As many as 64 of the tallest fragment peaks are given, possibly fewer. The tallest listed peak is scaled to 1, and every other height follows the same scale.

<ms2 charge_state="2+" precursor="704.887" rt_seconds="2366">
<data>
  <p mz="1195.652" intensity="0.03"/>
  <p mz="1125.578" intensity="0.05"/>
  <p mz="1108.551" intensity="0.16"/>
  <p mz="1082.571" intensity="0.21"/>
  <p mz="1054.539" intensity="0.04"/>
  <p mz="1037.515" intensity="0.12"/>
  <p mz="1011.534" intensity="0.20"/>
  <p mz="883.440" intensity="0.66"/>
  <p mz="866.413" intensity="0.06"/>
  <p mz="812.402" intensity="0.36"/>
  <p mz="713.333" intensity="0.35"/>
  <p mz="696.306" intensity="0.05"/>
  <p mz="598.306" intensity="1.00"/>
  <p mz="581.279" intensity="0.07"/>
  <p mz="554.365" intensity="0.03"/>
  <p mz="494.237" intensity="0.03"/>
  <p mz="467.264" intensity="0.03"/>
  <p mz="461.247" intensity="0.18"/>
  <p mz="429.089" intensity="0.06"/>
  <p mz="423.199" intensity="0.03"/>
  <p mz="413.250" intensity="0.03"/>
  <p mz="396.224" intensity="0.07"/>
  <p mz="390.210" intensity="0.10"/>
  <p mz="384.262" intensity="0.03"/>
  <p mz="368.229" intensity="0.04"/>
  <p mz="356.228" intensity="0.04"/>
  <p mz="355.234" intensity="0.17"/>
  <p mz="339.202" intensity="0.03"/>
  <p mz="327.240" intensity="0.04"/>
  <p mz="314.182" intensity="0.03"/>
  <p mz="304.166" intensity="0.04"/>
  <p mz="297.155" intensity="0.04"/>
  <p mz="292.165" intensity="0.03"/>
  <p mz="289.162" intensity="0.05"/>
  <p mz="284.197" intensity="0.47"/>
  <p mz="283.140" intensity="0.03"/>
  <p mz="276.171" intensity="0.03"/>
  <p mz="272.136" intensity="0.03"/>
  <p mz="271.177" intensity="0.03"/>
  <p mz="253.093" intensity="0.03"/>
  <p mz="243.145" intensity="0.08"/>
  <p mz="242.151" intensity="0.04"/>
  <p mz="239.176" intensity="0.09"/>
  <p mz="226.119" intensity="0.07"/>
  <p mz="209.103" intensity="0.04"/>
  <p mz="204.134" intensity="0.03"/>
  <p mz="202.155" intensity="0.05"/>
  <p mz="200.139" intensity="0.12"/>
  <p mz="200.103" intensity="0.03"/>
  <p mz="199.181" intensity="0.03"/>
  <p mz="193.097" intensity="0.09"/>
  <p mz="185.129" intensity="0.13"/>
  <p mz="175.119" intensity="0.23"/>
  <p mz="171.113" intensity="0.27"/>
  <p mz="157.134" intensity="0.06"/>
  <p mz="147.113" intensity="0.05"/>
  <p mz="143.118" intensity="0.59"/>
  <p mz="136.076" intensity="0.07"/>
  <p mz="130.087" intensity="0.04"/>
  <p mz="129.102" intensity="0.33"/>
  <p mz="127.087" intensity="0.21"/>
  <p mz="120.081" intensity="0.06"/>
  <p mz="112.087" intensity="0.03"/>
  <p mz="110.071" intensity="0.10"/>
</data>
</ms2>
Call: GIIAK[Carbamyl]AVDHATNR, 95%
Formula: C59H101N21O19 | Calculated mass: 1407.7583 Da | Backbone bonds with an ion: 11 of 12 | Source protein: Very long-chain specific acyl-CoA dehydrogenase, mitochondrial (ACADVL, P49748) | Protein positions: 354-366 | Species: Homo sapiens | Order not fixed by the main ion series: G1-I2
Explained peaks:
110.071: Imm-H
112.087: Imm-R-NH3
143.118: a2
157.134: internal-IA-CO
171.113: b2
175.119: y1
185.129: internal-IA
209.103: internal-HA
243.145: internal-AK[Carbamyl]
253.093: internal-DH
272.136: y2-NH3
284.197: b3
289.162: y2
314.182: internal-AK[Carbamyl]A
327.240: a4
355.234: b4
356.228: internal-IAK[Carbamyl]
390.210: y3
413.250: internal-AK[Carbamyl]AV
423.199: internal-AVDH
461.247: y4
581.279: y5-NH3
598.306: y5
696.306: y6-NH3
713.333: y6
812.402: y7
866.413: y8-NH3
883.440: y8
1037.515: y9-NH3
1054.539: y9
1108.551: y10-NH3
1125.578: y10

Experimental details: Species sampled: Homo sapiens. Conditions of this sample: clinical group: histologically normal; time: adult; material: monocytes; extract: SDS-PAGE gel protein fractionation; method: gel fractionation, LTQ Orbitrap Velos; fraction: 35. The enzyme used for digestion was trypsin. Tandem mass spectra were obtained by HCD.